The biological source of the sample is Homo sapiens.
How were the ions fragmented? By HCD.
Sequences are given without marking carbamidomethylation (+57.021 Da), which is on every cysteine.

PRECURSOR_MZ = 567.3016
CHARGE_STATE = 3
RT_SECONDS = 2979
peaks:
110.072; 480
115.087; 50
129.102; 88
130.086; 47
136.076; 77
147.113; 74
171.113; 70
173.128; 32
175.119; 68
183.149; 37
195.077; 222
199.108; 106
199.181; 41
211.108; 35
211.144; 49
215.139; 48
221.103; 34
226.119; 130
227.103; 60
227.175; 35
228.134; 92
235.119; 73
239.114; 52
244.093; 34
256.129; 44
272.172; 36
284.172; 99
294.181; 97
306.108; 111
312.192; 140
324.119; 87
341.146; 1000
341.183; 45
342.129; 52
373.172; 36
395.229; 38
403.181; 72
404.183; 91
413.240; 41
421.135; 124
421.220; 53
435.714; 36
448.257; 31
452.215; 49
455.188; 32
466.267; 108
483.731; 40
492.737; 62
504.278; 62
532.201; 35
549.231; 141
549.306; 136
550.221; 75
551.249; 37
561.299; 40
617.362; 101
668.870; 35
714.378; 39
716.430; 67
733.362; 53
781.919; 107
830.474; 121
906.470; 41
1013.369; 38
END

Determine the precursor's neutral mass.
A neutral mass of 1698.883 Da follows from (m/z − 1.00728) × 3.

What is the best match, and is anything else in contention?
HPELANAHNVIVTER (prob. 99%)

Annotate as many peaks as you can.
110.072 is immonium H | 175.119 is y1 | 235.119 is b2 | 435.714 is b8²⁺ | 483.731 is b9-H2O²⁺ | 492.737 is b9²⁺ | 504.278 is y4 | 561.299 is precursor-H2O³⁺ | 617.362 is y5 | 668.870 is y12²⁺ | 716.430 is y6 | 733.362 is b7 | 781.919 is y14²⁺ | 830.474 is y7